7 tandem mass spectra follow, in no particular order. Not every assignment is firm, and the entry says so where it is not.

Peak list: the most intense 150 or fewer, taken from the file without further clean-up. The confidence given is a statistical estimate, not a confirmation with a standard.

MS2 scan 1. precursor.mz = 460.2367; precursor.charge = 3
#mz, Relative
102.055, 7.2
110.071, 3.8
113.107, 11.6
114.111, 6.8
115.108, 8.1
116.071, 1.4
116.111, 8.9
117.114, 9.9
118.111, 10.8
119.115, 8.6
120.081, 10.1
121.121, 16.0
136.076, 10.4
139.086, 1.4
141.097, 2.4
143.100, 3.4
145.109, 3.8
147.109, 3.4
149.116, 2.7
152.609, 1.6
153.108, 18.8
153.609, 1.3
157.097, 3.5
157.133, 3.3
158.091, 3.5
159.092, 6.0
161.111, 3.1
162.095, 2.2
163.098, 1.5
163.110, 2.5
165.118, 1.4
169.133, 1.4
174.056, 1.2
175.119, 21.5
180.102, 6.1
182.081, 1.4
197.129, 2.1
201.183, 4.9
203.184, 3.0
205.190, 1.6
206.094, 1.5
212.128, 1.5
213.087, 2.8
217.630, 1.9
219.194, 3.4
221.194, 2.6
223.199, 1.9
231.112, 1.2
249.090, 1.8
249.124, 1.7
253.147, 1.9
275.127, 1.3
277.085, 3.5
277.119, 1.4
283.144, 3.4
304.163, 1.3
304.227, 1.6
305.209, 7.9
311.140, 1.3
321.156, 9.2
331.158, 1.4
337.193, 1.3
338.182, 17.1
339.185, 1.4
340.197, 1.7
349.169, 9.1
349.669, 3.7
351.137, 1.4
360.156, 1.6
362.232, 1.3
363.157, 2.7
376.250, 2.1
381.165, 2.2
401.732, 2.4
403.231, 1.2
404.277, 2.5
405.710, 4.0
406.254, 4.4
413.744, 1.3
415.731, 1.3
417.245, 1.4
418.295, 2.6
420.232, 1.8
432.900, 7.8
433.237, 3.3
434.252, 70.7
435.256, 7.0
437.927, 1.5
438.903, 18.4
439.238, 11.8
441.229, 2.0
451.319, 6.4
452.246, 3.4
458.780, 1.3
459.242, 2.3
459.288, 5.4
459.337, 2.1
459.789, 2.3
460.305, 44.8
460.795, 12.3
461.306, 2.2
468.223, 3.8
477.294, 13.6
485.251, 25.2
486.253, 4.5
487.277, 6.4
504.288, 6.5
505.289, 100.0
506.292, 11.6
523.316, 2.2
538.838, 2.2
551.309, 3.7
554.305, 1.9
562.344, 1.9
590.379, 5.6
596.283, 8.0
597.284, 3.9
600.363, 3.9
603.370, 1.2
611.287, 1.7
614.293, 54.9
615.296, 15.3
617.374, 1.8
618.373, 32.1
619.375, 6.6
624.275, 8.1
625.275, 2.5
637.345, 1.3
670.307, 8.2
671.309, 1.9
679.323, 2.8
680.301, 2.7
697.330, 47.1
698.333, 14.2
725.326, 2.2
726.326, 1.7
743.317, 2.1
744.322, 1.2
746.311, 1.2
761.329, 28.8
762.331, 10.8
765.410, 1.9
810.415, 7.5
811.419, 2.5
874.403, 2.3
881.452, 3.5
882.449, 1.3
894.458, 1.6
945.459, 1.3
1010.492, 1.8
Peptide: unknown

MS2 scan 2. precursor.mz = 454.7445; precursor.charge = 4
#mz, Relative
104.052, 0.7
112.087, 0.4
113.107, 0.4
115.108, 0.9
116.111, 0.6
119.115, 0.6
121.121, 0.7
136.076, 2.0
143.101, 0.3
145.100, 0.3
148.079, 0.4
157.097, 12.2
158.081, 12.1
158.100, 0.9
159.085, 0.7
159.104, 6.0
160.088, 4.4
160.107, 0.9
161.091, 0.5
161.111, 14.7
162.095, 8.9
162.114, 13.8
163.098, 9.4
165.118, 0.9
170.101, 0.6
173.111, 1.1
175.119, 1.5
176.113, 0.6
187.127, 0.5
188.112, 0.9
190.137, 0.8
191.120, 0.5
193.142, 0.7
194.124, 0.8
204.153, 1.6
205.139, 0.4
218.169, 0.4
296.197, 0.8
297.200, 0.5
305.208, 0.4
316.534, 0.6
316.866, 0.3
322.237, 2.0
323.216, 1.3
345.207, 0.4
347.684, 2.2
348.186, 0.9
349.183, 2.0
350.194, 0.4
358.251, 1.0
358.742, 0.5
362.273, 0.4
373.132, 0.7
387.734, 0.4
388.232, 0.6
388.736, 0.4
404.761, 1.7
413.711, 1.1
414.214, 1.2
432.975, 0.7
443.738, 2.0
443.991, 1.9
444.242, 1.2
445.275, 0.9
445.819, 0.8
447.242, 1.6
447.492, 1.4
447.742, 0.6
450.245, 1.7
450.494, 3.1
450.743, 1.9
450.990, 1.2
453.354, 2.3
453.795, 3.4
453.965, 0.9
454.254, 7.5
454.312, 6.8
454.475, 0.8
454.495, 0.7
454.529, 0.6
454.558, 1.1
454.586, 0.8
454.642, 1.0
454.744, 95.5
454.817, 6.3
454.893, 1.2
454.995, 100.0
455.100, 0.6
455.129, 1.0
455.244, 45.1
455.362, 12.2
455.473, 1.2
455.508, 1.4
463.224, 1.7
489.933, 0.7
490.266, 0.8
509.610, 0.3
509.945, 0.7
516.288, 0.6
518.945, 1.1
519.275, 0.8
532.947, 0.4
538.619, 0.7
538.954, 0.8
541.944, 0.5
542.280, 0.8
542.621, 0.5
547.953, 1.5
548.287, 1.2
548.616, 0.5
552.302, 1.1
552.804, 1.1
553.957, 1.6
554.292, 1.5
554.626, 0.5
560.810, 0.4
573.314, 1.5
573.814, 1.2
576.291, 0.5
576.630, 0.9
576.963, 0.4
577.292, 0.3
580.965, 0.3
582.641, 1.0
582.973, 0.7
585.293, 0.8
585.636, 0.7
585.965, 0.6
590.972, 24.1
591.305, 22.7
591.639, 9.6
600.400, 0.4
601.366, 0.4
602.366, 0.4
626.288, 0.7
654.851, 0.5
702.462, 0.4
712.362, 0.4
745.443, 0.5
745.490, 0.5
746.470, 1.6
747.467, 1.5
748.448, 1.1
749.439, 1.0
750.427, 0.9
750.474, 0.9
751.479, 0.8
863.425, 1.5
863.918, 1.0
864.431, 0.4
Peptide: no peptide assigned

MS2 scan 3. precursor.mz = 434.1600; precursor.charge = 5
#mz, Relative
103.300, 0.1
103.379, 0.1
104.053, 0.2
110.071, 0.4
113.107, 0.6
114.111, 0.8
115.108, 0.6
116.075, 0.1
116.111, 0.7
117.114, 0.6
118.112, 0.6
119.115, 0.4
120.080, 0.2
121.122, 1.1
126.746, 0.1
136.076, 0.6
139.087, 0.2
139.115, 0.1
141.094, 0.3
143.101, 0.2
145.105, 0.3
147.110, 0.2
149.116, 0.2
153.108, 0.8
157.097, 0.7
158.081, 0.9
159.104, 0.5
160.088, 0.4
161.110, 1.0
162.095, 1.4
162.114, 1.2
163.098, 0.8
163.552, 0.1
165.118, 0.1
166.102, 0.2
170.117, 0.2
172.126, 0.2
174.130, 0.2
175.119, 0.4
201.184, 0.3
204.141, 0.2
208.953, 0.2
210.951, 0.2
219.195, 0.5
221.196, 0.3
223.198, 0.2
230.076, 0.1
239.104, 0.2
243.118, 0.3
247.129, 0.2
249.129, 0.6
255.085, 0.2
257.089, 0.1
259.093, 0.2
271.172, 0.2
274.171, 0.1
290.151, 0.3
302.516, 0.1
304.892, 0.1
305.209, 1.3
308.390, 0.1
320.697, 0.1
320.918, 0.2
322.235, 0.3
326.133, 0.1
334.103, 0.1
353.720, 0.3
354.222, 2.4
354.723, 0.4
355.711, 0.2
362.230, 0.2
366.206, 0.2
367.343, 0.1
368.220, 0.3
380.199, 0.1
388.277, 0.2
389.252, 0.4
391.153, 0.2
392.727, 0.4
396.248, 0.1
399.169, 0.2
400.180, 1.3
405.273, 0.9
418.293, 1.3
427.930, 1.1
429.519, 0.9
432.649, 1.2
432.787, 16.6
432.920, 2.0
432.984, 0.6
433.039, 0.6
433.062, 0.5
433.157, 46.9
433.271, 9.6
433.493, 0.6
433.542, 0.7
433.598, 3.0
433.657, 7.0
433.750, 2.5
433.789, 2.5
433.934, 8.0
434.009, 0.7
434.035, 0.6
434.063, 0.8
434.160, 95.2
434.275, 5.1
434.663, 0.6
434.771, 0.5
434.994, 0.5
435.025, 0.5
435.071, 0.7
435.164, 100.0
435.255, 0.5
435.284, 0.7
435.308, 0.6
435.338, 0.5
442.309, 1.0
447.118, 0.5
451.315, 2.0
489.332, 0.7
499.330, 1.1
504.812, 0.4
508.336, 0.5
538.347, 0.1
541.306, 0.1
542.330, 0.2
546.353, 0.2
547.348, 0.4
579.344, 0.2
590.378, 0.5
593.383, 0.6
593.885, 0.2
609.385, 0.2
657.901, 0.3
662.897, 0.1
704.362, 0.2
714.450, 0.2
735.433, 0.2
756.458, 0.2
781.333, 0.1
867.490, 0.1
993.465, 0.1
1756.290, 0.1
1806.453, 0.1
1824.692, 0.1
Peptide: no peptide assigned

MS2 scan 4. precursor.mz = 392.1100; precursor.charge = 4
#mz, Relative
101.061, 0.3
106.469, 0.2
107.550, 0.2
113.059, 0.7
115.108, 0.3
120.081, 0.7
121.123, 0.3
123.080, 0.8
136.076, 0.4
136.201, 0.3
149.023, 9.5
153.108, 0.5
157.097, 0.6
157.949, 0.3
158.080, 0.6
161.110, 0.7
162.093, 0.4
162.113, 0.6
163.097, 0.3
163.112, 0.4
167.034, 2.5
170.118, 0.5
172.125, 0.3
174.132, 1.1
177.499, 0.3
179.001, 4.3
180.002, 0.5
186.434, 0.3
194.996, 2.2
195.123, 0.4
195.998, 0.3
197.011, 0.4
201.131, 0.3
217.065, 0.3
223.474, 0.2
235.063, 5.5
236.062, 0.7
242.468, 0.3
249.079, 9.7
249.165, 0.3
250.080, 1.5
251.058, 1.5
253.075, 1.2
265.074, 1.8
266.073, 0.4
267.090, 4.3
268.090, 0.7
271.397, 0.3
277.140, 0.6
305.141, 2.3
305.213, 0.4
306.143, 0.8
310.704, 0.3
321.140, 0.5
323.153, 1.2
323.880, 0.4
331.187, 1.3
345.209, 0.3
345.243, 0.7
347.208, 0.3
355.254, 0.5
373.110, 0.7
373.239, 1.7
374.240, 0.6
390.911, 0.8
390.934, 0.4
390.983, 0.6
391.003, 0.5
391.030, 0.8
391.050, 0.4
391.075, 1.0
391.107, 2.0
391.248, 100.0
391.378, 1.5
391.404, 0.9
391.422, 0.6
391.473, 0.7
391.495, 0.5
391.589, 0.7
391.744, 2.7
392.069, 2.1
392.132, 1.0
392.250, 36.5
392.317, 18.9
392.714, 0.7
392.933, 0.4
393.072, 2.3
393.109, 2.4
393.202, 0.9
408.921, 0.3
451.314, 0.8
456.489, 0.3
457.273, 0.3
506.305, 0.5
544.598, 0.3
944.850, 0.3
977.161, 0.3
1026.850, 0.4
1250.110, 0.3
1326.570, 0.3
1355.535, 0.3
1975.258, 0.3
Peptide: not identified

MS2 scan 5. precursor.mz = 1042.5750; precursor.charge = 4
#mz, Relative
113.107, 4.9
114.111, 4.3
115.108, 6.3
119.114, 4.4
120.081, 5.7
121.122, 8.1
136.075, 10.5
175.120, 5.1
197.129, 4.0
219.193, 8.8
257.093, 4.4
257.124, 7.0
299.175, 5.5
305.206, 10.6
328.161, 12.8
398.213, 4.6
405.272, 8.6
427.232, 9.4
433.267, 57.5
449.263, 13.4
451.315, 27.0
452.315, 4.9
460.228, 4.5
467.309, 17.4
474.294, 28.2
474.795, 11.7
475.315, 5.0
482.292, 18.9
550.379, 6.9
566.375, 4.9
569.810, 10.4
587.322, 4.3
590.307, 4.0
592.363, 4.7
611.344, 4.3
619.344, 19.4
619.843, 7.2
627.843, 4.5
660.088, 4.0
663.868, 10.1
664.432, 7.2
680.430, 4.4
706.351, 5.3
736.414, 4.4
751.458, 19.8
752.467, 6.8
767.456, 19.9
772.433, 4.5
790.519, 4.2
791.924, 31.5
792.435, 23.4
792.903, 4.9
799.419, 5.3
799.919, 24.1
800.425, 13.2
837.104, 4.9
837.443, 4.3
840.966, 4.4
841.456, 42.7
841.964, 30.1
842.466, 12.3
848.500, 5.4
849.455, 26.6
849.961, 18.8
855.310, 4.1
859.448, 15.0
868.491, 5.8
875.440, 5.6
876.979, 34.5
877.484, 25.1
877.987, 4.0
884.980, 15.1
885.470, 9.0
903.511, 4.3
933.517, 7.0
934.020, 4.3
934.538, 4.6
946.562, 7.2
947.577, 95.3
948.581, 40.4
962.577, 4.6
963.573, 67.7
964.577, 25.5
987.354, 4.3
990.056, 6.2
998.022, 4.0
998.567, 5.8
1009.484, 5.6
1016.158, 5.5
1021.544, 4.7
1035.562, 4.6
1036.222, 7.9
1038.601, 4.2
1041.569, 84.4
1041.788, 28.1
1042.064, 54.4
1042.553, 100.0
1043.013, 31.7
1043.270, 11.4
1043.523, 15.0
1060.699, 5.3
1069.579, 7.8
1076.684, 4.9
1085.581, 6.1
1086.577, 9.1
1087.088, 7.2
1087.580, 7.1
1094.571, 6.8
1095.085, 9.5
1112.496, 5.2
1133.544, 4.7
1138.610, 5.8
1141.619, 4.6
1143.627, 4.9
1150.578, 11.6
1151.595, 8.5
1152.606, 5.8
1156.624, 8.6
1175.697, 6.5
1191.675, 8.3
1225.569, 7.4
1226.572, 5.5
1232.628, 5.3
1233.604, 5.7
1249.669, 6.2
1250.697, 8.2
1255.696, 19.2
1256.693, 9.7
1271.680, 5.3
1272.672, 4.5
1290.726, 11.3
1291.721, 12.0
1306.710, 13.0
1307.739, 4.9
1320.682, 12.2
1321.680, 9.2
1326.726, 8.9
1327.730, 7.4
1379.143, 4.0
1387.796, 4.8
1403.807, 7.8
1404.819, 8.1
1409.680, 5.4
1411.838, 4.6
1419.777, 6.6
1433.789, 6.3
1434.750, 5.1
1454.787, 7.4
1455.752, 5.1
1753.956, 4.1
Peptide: no confident match

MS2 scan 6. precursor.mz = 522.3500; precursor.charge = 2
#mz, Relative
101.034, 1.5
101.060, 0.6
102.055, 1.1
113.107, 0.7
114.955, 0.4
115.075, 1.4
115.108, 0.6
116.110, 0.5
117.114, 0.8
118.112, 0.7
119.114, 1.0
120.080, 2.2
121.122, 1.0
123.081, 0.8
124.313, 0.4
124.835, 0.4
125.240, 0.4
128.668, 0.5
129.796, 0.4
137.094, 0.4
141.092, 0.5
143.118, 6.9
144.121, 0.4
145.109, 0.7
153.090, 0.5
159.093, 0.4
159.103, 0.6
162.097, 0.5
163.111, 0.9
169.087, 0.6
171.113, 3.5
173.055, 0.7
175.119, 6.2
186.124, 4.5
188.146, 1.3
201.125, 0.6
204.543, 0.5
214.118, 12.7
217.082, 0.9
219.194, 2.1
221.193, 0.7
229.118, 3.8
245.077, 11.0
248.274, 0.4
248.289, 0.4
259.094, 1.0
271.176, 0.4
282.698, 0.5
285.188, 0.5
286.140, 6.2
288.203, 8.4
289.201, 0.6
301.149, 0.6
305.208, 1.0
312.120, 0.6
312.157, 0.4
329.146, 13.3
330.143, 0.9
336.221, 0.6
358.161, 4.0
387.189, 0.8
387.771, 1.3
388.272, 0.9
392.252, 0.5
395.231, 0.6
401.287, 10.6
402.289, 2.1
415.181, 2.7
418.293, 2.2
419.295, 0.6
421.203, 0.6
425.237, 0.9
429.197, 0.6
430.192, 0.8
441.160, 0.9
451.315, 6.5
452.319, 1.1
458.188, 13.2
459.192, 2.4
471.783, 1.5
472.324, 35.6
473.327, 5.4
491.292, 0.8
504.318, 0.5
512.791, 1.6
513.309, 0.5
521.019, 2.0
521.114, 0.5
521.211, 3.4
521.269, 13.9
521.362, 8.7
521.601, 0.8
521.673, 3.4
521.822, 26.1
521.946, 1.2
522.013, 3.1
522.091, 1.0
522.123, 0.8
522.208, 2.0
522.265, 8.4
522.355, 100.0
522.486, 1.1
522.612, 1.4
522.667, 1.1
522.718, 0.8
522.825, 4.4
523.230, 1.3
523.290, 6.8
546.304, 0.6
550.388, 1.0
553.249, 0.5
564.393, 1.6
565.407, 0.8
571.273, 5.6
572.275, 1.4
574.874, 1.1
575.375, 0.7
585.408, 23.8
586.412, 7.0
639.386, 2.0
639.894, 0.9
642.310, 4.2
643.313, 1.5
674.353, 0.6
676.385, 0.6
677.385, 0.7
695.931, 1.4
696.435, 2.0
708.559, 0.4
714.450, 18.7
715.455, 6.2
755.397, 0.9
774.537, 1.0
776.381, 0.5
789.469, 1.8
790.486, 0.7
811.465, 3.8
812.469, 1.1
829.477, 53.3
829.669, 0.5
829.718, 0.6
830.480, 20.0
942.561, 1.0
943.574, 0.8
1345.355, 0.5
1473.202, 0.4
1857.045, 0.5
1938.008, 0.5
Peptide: no reliable match

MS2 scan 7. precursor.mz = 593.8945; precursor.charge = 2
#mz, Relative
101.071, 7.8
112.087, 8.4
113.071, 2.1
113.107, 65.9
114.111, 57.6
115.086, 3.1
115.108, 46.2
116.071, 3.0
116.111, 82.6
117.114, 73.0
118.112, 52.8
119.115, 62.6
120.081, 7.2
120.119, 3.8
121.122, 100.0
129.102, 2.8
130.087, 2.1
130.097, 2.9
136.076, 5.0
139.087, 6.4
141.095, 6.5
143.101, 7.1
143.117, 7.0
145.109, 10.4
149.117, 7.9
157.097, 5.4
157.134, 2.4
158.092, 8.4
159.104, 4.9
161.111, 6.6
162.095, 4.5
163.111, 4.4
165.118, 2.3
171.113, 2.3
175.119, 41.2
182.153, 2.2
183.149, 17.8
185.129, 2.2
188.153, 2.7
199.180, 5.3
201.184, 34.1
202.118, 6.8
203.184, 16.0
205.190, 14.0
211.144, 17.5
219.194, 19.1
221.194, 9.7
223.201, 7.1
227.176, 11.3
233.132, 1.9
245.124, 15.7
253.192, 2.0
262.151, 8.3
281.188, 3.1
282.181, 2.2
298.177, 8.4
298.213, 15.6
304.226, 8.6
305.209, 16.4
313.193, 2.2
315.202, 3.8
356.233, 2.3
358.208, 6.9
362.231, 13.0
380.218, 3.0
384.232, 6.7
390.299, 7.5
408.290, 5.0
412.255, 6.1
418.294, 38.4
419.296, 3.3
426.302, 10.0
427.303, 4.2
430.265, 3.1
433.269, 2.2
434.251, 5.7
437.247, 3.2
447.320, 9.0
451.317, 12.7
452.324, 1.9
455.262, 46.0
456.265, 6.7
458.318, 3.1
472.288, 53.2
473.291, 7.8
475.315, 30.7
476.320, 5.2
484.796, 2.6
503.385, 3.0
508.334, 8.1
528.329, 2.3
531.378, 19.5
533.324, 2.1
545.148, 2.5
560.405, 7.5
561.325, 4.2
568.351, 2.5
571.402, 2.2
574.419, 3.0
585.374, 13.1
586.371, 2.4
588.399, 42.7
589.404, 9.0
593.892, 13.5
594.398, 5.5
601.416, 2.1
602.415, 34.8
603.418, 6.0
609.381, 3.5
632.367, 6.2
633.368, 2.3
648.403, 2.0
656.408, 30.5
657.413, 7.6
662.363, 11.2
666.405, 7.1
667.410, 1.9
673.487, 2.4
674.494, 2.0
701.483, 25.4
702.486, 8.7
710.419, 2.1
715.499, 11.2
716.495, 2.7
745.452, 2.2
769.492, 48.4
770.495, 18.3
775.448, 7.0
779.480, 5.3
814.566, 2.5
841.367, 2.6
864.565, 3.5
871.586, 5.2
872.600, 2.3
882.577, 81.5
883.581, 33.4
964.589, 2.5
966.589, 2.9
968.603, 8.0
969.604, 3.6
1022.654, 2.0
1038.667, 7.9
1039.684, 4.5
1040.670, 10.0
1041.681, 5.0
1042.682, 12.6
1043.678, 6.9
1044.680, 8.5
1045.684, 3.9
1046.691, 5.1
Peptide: [iTRAQ8plex]-LLAIPLSR (fairly high)
Ion assignments: 121.122 tag reporter, 116.111 tag reporter, 117.114 tag reporter, 113.107 tag reporter, 119.115 tag reporter, 114.111 tag reporter, 472.288 y4, 118.112 tag reporter, 769.492 y7, 115.108 tag reporter, 455.262 y4-NH3, 175.119 y1, 418.294 b1, 602.415 b3, 656.408 y6, 531.378 b2, 770.495 y7 13C, 245.124 y2-NH3, 298.213 internal LAI, 593.892 precursor(2+), 585.374 y5, 715.499 b4, 158.092 y1-NH3, 298.177 internal PLS, 112.087 immonium R-NH3, 262.151 y2, 473.291 y4 13C, 657.413 y6 13C, 390.299 a1, 358.208 y3-NH3, 456.265 y4-NH3 13C, 603.418 b3 13C, 594.398 precursor(2+) 13C, 120.119 tag reporter, 419.296 b1 13C, 574.419 a3, 503.385 a2, 568.351 y5-NH3, 282.181 internal AIP

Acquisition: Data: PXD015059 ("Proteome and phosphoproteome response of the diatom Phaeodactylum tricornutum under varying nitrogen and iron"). This sample is of Phaeodactylum tricornutum origin. The diatom Phaeodactylum tricornutum was grown under varying iron levels over a diel cycle, or under short-term nitrogen changes with different nitrogen sources. The proteome and phosphoproteome were profiled with iTRAQ labelling to find phosphorylation changes tied to nutrient status. The peptides result from digestion with trypsin. MS used: LTQ Orbitrap Velos.